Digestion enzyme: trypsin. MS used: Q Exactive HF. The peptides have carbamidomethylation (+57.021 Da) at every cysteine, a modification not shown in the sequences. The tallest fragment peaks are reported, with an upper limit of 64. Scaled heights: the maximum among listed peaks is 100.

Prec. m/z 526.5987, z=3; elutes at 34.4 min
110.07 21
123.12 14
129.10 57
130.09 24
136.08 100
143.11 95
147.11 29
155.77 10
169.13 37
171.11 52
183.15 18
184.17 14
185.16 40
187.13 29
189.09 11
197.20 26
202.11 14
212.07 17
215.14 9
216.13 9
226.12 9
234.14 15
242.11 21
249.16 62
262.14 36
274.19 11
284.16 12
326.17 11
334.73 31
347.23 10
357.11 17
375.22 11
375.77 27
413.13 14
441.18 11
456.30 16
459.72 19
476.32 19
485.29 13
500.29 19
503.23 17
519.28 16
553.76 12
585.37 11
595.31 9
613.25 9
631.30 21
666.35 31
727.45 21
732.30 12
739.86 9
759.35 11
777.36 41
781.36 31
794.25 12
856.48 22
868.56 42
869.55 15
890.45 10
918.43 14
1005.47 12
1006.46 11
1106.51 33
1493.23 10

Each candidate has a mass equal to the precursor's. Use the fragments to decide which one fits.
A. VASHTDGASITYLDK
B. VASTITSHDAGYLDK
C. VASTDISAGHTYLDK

Answer: B (VASTITSHDAGYLDK). The number of matched b and y ions is 5 for A, 14 for B and 5 for C.

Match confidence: 99%
Peak identities:
- H immonium, 110.07
- y1-H2O, 129.10
- y1-NH3, 130.09
- Y immonium, 136.08
- y1, 147.11
- b2, 171.11
- y2, 262.14
- y3, 375.22
- y8++, 459.72
- y9++, 503.23
- y10++, 553.76
- y5, 595.31
- y6, 666.35
- y14++, 739.86
- y7, 781.36
- y8, 918.43
- y9, 1005.47
- y10, 1106.51